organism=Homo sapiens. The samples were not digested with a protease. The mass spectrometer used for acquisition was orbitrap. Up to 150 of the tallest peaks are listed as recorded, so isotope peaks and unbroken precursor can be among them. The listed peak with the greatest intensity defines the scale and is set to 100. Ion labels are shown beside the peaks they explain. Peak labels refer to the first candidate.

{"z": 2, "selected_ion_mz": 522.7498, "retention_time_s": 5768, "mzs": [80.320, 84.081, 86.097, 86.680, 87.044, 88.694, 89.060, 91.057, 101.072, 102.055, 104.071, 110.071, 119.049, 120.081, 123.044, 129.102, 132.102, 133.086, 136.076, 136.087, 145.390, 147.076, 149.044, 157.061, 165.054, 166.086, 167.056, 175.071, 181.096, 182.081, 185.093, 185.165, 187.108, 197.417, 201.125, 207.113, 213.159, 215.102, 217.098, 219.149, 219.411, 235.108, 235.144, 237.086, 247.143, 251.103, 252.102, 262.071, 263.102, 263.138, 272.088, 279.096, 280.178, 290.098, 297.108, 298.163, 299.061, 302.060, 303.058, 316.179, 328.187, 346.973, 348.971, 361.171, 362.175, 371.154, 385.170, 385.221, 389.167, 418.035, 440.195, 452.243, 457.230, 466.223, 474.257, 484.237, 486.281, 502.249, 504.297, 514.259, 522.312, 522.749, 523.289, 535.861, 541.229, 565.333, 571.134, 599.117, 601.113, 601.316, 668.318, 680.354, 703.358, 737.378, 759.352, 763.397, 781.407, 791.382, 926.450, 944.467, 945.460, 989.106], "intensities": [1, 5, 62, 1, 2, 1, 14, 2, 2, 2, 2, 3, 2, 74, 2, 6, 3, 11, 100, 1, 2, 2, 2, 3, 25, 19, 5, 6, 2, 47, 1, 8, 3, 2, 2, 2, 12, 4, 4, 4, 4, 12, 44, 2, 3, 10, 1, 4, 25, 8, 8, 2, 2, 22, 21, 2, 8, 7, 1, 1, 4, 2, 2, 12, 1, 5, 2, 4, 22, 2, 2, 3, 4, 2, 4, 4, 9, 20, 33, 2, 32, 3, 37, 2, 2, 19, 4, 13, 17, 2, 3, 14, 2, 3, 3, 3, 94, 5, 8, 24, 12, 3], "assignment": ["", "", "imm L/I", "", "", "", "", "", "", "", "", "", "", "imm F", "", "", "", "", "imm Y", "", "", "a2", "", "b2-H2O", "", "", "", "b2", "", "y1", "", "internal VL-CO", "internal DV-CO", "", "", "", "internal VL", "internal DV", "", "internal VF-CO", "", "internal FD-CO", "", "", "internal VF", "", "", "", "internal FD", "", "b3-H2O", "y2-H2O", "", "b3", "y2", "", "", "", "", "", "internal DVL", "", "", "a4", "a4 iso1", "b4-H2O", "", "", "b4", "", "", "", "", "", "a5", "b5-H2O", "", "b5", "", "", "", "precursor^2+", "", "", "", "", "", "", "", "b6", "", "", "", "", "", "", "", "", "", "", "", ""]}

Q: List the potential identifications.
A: SSDVLVFDY, secure, 99%